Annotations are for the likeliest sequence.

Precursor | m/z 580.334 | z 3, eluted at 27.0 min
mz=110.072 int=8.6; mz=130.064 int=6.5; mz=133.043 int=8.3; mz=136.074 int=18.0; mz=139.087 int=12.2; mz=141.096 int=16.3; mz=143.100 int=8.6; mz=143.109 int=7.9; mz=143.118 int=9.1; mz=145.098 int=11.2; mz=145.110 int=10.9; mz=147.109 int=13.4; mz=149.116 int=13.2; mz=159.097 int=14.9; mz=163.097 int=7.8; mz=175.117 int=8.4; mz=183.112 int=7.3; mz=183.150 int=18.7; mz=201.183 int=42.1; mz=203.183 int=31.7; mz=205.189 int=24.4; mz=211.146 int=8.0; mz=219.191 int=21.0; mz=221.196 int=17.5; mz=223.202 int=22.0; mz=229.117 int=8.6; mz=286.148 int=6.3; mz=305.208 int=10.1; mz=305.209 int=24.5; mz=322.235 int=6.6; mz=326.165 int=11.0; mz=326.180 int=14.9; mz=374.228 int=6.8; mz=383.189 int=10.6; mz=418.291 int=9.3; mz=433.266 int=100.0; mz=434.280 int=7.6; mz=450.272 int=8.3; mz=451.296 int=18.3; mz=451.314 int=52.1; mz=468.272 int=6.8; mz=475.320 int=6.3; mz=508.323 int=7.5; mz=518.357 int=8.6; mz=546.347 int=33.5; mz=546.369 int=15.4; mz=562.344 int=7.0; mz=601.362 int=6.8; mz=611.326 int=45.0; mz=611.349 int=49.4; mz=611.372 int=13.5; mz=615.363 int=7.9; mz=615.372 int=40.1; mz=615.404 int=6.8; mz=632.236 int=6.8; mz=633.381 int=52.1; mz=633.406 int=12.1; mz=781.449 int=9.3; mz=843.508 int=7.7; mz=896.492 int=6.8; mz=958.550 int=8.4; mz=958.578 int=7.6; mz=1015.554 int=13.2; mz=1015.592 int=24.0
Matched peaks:
mz,ion
133.04,imm C(cam)
305.21,tag ion
383.19,internal PLDG
433.27,b1
434.28,y1-NH3
451.31,y1
518.36,a2
546.35,b2
611.35,y2
615.37,b3-H2O
633.38,b3
781.45,y4
843.51,b5
896.49,y5
958.55,b6
1015.55,b7
Possible peptides:
1. (itraq8)-QLSPLDGIC(cam)K(itraq8) (confidence 0.99)
Formula: C62[13C]14H131N19[15N]2O22S | Calculated monoisotopic mass: 1737.9909 Da | Share of listed intensity explained: 41% | Backbone bonds with an ion: 8 of 9 | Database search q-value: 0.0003 | Taxon: Felis catus | Neutral mass: 1737.980 Da

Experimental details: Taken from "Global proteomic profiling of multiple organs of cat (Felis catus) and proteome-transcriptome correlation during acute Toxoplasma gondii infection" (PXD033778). The analysed material came from Felis catus. Conditions of this sample: time: 7 days post-infection. Proteins were proteolysed with trypsin. These spectra were measured on TripleTOF 5600.